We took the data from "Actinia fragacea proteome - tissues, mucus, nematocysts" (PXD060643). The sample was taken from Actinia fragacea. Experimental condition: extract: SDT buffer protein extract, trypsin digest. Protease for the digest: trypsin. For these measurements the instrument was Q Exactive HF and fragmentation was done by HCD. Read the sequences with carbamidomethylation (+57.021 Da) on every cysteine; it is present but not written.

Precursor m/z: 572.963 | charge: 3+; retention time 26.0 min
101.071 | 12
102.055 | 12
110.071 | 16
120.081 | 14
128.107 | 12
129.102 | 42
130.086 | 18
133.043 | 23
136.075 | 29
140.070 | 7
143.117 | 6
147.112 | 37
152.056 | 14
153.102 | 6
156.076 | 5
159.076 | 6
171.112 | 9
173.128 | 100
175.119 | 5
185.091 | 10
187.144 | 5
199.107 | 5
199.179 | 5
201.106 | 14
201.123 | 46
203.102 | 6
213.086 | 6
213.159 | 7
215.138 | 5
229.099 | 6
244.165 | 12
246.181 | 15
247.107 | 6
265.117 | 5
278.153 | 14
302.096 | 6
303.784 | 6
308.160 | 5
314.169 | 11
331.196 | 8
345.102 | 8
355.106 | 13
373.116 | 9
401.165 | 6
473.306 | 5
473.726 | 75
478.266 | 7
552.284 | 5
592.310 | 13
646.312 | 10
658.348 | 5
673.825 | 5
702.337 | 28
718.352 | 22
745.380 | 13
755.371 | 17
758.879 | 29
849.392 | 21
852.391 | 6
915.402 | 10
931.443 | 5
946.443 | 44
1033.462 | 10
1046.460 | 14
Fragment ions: y(1) 147.112; y(2) 246.181; y(4) 473.306; y(10)^2 552.284; y(12)^2 673.825; y(13)^2 702.337; y(14)^2 758.879; b(2) 201.123; y(1)-18 129.102; y(1)-17 130.086; a(2) 173.128; imm. Q 101.071
Sequence: SLLGQDGSQKDDVQVK 0.90
Elemental formula: C71H121N21O28 | Calculated mass: 1715.8690 Da | Intensity explained: 36% | Bond coverage: 7 of 15 | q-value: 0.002 | Protein match: Eukaryotic translation initiation factor 5A (LOC116291404, A0A6P8HHL6) | Protein positions: 99-114 | Specificity: one end was not made by the enzyme